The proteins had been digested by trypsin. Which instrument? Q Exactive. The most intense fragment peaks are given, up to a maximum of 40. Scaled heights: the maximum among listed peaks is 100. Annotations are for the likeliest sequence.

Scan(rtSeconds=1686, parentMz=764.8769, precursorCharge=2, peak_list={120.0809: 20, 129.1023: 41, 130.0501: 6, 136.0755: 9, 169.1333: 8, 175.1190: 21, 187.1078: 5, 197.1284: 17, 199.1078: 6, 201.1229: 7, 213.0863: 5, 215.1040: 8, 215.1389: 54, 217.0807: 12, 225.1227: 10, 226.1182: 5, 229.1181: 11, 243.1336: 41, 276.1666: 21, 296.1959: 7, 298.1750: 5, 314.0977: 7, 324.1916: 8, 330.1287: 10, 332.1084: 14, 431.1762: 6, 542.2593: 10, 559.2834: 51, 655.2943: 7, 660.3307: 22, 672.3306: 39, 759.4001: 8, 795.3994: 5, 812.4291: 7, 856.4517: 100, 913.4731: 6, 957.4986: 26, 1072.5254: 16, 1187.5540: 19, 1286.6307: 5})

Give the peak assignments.
y1 = 175.1190, y2 = 276.1666, y5 = 559.2834, y6 = 660.3307, y7 = 759.4001, y8 = 856.4517, y9 = 957.4986, y10 = 1072.5254, y11 = 1187.5540, y12 = 1286.6307, b2 = 243.1336, y5-NH3 = 542.2593, b2-H2O = 225.1227, b3-H2O = 324.1916, b6-H2O = 655.2943, a2 = 215.1389, int(PV-CO) = 169.1333, int(VD-CO) = 187.1078, int(PV) = 197.1284, int(TP) = 199.1078, int(VT) = 201.1229, int(VD) = 215.1040, int(DT) = 217.0807, int(TPV) = 298.1750, int(DDT-H2O) = 314.0977, int(VDD) = 330.1287, int(DDT) = 332.1084, int(VDDT) = 431.1762

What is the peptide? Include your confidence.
{"ELVDDTPVTPGETR": 0.99}

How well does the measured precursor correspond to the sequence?
Calculation gives m/z 764.8781, hence an error of -1.6 ppm.